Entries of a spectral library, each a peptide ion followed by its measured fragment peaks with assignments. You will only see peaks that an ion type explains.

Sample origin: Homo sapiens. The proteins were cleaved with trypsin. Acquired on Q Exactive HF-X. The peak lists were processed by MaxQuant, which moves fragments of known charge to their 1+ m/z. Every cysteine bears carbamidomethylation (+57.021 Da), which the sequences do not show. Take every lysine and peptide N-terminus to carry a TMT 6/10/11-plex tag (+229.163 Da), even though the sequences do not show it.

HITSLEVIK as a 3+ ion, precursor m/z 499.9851
<peaks>
(102.055,12) imm. E
(110.071,44) imm. H
(173.128,13) int. SL-CO
(183.113,6) int. SL-H2O
(197.128,5) int. IT-H2O
(201.123,12) int. SL
(215.139,4) int. IT
(225.123,3) int. LE-H2O
(230.170,41) tag ion
(240.660,3) b2²⁺
(243.134,5) int. LE
(339.234,7) a1
(367.229,61) b1
(376.276,100) y1
(452.319,4) a2
(480.313,27) b2
(489.360,84) y2
(563.351,18) b3-H2O
(581.362,38) b3
(588.429,38) y3
(640.399,6) a4
(650.383,65) b4-H2O
(668.394,61) b4
(717.472,17) y4
(753.484,10) a5
(763.467,14) b5-H2O
(781.477,9) b5
(910.520,13) b6
(911.523,14) b6+i
</peaks>
Reliability: 0.99